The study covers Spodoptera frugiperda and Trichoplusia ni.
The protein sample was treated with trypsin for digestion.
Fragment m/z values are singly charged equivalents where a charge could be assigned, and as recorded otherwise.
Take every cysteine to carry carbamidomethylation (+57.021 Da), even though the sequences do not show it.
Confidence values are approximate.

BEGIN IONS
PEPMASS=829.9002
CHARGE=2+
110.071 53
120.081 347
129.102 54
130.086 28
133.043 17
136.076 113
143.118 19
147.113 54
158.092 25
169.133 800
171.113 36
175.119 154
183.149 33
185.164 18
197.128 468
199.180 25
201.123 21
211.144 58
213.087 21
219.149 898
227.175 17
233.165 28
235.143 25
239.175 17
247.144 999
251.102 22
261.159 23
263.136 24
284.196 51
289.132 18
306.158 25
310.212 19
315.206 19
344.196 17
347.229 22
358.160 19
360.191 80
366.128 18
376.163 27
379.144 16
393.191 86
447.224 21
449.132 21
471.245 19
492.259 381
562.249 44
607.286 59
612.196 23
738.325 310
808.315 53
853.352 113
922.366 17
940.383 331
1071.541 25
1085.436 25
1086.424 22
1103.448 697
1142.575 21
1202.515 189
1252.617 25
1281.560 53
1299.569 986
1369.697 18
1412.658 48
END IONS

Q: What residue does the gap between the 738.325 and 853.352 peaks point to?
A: Here the gap is 115.027, a match for aspartate (D) with its residue mass of 115.027.

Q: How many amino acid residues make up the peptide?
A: Residues: 14.

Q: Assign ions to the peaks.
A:
- 175.119: y1
- 306.158: y2
- 393.191: y3
- 492.259: y4
- 607.286: y5
- 738.325: y6
- 853.352: y7
- 940.383: y8
- 1103.448: y9
- 1202.515: y10
- 1299.569: y11
- 1412.658: y12
- 247.144: b2
- 158.092: y1-NH3
- 289.132: y2-NH3
- 376.163: y3-NH3
- 922.366: y8-H2O
- 1085.436: y9-H2O
- 1086.424: y9-NH3
- 1281.560: y11-H2O
- 219.149: a2
- 169.133: internal PV-CO
- 183.149: internal IP-CO
- 197.128: internal PV
- 211.144: internal IP
- 233.165: internal FI-CO
- 235.143: internal VY-CO
- 251.102: internal YS
- 261.159: internal FI
- 263.136: internal VY
- 310.212: internal IPV
- 360.191: internal PVY
- 366.128: internal YSD
- 447.224: internal PVYS
- 449.132: internal SDMD
- 562.249: internal PVYSD
- 120.081: F immonium
- 136.076: Y immonium

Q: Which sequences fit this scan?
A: VFIPVYSDMDVSMR [firm]

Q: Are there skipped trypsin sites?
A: Zero.